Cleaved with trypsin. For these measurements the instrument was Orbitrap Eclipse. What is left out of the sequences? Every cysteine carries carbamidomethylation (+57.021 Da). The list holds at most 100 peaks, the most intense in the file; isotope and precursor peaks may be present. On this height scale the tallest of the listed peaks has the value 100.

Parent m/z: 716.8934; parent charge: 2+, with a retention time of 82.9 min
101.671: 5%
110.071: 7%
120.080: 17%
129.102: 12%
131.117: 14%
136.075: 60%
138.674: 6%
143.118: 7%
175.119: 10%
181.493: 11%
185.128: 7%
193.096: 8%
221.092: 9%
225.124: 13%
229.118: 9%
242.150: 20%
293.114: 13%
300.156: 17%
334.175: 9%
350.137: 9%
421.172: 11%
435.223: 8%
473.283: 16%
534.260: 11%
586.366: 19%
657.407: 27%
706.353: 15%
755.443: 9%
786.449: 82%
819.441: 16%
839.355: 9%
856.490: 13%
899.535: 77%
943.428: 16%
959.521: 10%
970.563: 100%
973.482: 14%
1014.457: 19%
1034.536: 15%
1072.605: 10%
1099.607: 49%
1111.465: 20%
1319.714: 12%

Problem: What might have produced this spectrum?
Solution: LGYEALEALQVAR, almost certain

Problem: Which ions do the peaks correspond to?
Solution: 136.075 (immonium Y) | 143.118 (a2) | 175.119 (y1) | 185.128 (int AL) | 193.096 (int GY-CO) | 221.092 (int GY) | 242.150 (int LQ) | 293.114 (int YE) | 334.175 (b3) | 350.137 (int GYE) | 421.172 (int GYEA) | 473.283 (y4) | 534.260 (b5) | 586.366 (y5) | 657.407 (y6) | 786.449 (y7) | 899.535 (y8) | 970.563 (y9) | 1099.607 (y10) | 1319.714 (y12)

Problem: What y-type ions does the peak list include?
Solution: y1, y4, y5, y6, y7, y8, y9, y10 and y12.

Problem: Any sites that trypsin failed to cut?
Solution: None.